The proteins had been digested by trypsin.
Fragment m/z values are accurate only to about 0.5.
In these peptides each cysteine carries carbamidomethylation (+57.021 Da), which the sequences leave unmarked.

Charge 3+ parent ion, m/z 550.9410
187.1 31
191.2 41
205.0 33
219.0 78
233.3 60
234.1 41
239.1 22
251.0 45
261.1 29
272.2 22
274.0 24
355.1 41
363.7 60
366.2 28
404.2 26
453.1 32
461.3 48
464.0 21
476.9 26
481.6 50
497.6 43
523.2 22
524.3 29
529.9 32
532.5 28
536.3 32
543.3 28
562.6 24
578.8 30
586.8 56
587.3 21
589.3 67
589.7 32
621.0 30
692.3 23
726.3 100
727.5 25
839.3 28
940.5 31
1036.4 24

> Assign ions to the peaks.
404.2 [y4]; 461.3 [y5]; 589.3 [y6]; 726.3 [y7]; 363.7 [y7^2]; 839.3 [y8]; 940.5 [y9]; 536.3 [y10^2]; 586.8 [y11^2]; 219.0 [b2]; 366.2 [b3]; 191.2 [a2]; 523.2 [b9-H2O^2 or b9-NH3^2]

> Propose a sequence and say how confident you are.
M(ox)AFLTMTLHQGGATR
Assignment confidence: 99%

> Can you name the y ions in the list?
y4, y5, y6, y7, y8, y9, y10 and y11.